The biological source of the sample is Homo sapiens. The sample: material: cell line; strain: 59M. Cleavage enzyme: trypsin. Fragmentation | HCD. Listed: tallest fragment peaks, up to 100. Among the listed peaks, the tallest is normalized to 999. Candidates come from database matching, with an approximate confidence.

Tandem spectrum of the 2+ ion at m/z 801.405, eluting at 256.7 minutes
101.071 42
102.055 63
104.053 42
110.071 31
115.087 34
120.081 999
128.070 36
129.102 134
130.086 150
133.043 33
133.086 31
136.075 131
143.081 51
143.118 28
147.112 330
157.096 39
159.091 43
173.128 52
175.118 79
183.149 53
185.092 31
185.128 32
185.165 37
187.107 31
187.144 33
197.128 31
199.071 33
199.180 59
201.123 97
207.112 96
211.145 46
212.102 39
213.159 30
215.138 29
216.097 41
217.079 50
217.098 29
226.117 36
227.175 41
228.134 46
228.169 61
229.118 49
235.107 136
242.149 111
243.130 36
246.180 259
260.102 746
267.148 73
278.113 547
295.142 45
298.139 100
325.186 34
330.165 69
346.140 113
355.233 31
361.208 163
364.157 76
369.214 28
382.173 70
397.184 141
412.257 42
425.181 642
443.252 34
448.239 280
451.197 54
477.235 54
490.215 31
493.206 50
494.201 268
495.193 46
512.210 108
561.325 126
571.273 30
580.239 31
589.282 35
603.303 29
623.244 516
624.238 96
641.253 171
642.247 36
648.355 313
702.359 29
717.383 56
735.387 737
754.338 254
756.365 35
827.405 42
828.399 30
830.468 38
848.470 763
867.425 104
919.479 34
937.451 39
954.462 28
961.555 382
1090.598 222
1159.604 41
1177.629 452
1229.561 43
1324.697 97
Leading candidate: (+43.01)-SFFSEIISSISDVK [confident, 99%]
Modifications: carbamylation on the N-terminus | Elemental formula: C72H112N16O25 | Explained intensity: 80% | Bond coverage: 12 of 13 | Order taken from the database: S1-F2
What each peak is: 120.081: imm. F; 848.470: y8; 260.102: b2-H2O; 735.387: y7; 425.181: b3; 278.113: b2; 623.244: b5-H2O; 1177.629: y11; 961.555: y9; 147.112: y1; 648.355: y6; 448.239: y4; 494.201: b4-H2O; 246.180: y2; 754.338: b6; 1090.598: y10; 641.253: b5; 361.208: y3; 130.086: y1-NH3; 397.184: a3; 235.107: internal-FS; 129.102: y1-H2O; 561.325: y5; 512.210: b4; 867.425: b7; 201.123: internal-IS; 1324.697: y12; 207.112: internal-FS-CO; 267.148: internal-FF-CO; 382.173: internal-FFS; 330.165: internal-SEI; 102.055: imm. E; 228.169: y2-H2O; 199.180: internal-II-CO; 717.383: y7-H2O; 477.235: internal-FSEI; 173.128: internal-IS-CO; 217.079: internal-SE; 295.142: internal-FF; 227.175: internal-II; 830.468: y8-H2O; 443.252: internal-SEII; 199.071: internal-SE-H2O; 217.098: internal-FS-H2O; 954.462: b8